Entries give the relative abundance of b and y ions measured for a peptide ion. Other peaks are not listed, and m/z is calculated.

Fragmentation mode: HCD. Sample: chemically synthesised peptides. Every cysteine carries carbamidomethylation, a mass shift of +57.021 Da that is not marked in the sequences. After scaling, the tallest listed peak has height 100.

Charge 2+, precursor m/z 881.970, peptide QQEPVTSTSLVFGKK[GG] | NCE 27
```
[257.124 31] [b2]
[261.156 34] [y1]
[386.167 46] [b3]
[389.251 17] [y2]
[446.272 58] [y3]
[483.220 6] [b4]
[593.341 87] [y4]
[689.390 38] [y12++]
[692.409 37] [y5]
[805.493 15] [y6]
[892.525 21] [y7]
[993.573 25] [y8]
[1080.605 36] [y9]
[1181.652 66] [y10]
[1280.721 10] [y11]
[1377.774 100] [y12]
[1506.816 20] [y13]
```

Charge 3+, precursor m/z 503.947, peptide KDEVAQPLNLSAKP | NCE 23
```
[116.071 33] [y1]
[244.129 3] [b2]
[244.166 6] [y2]
[258.163 3] [y5++]
[272.142 10] [b5++]
[315.203 3] [y3]
[336.172 32] [b6++]
[373.172 3] [b3]
[384.698 36] [b7++]
[402.235 25] [y4]
[420.253 78] [y8++]
[441.240 9] [b8++]
[472.240 23] [b4]
[484.282 3] [y9++]
[498.261 16] [b9++]
[515.319 21] [y5]
[543.277 50] [b5]
[554.803 11] [b10++]
[598.320 1] [b11++]
[629.362 74] [y6]
[633.856 2] [y12++]
[671.336 100] [b6]
[697.886 9] [b13++]
[742.446 5] [y7]
[768.389 2] [b7]
[839.499 53] [y8]
[881.473 6] [b8]
[967.557 1] [y9]
[995.516 4] [b9]
[1266.669 4] [b12]
```

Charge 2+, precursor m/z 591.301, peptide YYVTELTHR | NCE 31
```
[175.119 10] [y1]
[312.178 5] [y2]
[327.134 48] [b2]
[328.180 1] [y5++]
[378.704 5] [y6++]
[413.226 11] [y3]
[426.202 3] [b3]
[428.238 8] [y7++]
[509.769 5] [y8++]
[526.310 19] [y4]
[655.352 23] [y5]
[756.400 94] [y6]
[855.468 100] [y7]
[1018.532 16] [y8]
```

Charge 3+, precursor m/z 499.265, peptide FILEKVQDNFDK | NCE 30
```
[147.113 14] [y1]
[261.160 19] [b2]
[262.140 7] [y2]
[409.208 3] [y3]
[497.254 42] [y8++]
[523.251 12] [y4]
[561.775 20] [y9++]
[617.827 1] [b10++]
[618.317 100] [y10++]
[638.278 10] [y5]
[674.859 19] [y11++]
[766.337 17] [y6]
[865.405 26] [y7]
[993.500 12] [y8]
[1122.543 3] [y9]
```

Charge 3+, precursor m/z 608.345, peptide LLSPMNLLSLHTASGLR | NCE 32
```
[175.119 17] [y1]
[227.175 95] [b2]
[314.207 30] [b3]
[345.224 6] [y3]
[371.204 17] [y7++]
[427.746 5] [y8++]
[432.257 12] [y4]
[471.262 20] [y9++]
[503.294 29] [y5]
[527.804 22] [y10++]
[542.301 4] [b5]
[584.346 14] [y11++]
[604.341 58] [y6]
[641.367 53] [y12++]
[656.344 11] [b6]
[706.888 42] [y13++]
[741.400 66] [y7]
[755.414 72] [y14++]
[769.428 6] [b7]
[798.930 80] [y15++]
[854.484 34] [y8]
[941.516 100] [y9]
[1054.600 63] [y10]
[1167.684 14] [y11]
[1281.727 20] [y12]
[1412.768 6] [y13]
```

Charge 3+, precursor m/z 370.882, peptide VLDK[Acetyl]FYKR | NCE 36
```
[175.119 67] [y1]
[303.214 21] [y2]
[307.176 1] [y4++]
[392.229 24] [y5++]
[449.743 9] [y6++]
[466.277 55] [y3]
[506.285 1] [y7++]
[613.346 100] [y4]
[783.451 34] [y5]
[898.478 42] [y6]
```

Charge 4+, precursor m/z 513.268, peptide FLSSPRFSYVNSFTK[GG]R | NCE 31
```
[175.119 14] [y1]
[259.656 3] [y3++]
[261.160 27] [b2]
[333.190 7] [y4++]
[348.192 4] [b3]
[376.706 6] [y5++]
[417.257 18] [y2]
[433.728 6] [y6++]
[483.262 2] [y7++]
[518.305 100] [y3]
[543.274 6] [b9++]
[592.809 3] [b10++]
[597.304 3] [y14+++]
[665.373 49] [y4]
[693.346 3] [b12++]
[752.405 49] [y5]
[808.421 11] [y12++]
[851.937 4] [y13++]
[866.448 44] [y6]
[895.453 7] [y14++]
[922.478 8] [b8]
[938.473 11] [b15++]
[965.516 3] [y7]
[1085.542 13] [b9]
[1184.610 4] [b10]
```